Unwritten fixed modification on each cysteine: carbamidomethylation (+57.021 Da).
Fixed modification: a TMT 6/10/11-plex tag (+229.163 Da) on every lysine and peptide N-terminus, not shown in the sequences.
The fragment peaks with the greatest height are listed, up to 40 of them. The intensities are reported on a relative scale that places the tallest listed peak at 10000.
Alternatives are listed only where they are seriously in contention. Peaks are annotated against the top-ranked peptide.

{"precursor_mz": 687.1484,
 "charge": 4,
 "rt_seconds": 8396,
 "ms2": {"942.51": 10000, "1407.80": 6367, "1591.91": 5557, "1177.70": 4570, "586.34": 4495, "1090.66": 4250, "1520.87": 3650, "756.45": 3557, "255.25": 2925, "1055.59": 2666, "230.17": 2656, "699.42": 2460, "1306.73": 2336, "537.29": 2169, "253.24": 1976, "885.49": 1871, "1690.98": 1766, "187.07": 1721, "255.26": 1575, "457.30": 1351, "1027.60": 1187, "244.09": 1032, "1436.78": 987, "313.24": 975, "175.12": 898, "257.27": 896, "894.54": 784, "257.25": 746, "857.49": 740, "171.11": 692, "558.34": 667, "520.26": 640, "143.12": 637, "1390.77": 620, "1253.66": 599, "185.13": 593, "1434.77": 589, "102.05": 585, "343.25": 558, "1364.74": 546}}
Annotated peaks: 175.12 (y1+ +R); 537.29 (y4+ +PHQ); 894.54 (y5+ +K); 1090.66 (y7+ +PV); 1177.70 (y8+ +S); 1407.80 (y10+ +TE); 1520.87 (y11+ +L); 1591.91 (y12+ +A); 1690.98 (y13+ +V); 343.25 (b1+ +L); 457.30 (b2+ +N); 586.34 (b3+ +E); 699.42 (b4+ +L); 756.45 (b5+ +G); 885.49 (b6+ +E); 942.51 (b7+ +G); 1055.59 (b8+ +L); 520.26 (y4-NH3+); 1390.77 (y10-NH3+); 558.34 (a3+); 857.49 (a6+); 1027.60 (a8+); 143.12 (internal LG-CO); 171.11 (internal LG); 185.13 (internal AL); 187.07 (internal GE); 244.09 (internal NE); 102.05 (E immonium); 230.17 (intact tag)
Interpretation: LNELGEGLVALTESPVKPHQR [99%]
Formula: C116[13C]8H207N31[15N]2O36
Monoisotopic mass: 2744.5591 Da
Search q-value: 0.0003
Organism: Cyprinodon variegatus
Observed mass: 2744.564 Da

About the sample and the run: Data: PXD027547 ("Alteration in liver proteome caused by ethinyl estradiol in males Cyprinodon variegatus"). Organism(s): Cyprinodon variegatus. The sample: run type: fraction series; material: liver; sex: male; TMT mix: 5 ethinyl estradiol 100 ng/L pools and 5 solvent control (DMSO) pools; time: 7 days exposure. Digestion enzyme: trypsin. MS used: LTQ Orbitrap Elite.